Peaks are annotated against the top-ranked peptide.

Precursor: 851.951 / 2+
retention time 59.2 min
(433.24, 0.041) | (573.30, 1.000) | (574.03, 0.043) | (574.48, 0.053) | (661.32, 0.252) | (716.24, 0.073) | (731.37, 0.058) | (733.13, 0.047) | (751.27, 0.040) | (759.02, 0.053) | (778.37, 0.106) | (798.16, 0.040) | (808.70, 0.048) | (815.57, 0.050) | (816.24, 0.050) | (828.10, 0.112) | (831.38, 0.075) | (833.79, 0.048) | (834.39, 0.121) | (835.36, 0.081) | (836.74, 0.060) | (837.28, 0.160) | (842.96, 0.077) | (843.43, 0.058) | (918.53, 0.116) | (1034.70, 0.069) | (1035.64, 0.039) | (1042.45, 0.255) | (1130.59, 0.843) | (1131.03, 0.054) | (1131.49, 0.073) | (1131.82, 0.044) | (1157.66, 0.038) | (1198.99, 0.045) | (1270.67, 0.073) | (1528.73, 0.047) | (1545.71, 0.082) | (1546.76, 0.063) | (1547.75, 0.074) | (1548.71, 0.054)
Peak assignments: 573.30: y5, 1042.45: y10, 1157.66: y11, 1270.67: y12, 433.24: b1, 661.32: b3, 831.38: b5, 918.53: b6, 1130.59: b8, 1528.73: b12, 842.96: precursor-18^2
Best match: [TMTpro]-QLDGLSPDPEATR (confident)
Modifications: a TMTpro tag on the N-terminus
Matched intensity: 60%
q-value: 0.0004
Protein: 3-oxoacyl-[acyl-carrier protein] reductase (KY5_1748, A0A291Q5I7)
Precursor neutral mass: 1701.887 Da
Stretches of unproven order: G4-L5, P7-D8, P9-T12

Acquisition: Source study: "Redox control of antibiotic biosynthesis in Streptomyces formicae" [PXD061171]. The sample material stems from Streptomyces formicae. Conditions of this sample: material: whole-cell biomass; medium: SFM agar; time: 5 days growth. Digest: trypsin. Acquired on Orbitrap Eclipse with CID. Expect fragment mass errors of up to 0.5 m/z.